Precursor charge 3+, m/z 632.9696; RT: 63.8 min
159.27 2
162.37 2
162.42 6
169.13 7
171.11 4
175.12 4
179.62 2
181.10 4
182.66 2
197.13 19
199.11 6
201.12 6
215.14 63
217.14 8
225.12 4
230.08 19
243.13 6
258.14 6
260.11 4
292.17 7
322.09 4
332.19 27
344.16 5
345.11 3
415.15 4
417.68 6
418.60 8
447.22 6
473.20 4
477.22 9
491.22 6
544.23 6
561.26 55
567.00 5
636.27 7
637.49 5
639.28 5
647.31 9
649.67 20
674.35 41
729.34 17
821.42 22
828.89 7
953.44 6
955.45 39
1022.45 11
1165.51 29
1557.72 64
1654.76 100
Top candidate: ELPTYKDNDFINDGQK (confidence 0.99)
Molecular formula: C83H125N21O30
Monoisotopic mass: 1895.8901 Da
Matched intensity: 65%
Observed mass: 1895.887 Da
Fragment annotation: y3 (332.19), y4 (447.22), y5 (561.26), y6 (674.35), y7 (821.42), y10 (1165.51), y11++ (647.31), y13 (1557.72), y14 (1654.76), b2 (243.13), y2-NH3 (258.14), y5-NH3 (544.23), b2-H2O (225.12), a2 (215.14), internal-PT-CO (171.11), internal-PT-H2O (181.10), internal-PT (199.11), internal-YK (292.17), internal-KDND (473.20)

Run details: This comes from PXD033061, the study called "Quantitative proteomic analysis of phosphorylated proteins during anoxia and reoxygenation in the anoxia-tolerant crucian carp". The sample derives from Carassius carassius. The enzyme used for digestion was trypsin. Data were collected on Q Exactive.